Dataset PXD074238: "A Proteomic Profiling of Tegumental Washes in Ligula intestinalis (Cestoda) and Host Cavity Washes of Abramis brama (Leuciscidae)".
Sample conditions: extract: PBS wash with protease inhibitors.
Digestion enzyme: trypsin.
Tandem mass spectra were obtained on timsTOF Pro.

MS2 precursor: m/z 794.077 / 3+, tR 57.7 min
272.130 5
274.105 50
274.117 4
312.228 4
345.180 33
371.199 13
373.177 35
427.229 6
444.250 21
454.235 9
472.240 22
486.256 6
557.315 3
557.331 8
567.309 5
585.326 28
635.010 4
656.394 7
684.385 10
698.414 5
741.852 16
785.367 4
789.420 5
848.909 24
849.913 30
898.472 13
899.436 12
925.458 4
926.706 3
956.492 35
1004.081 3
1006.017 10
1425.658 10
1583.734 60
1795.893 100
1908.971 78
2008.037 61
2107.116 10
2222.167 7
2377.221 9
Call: not identified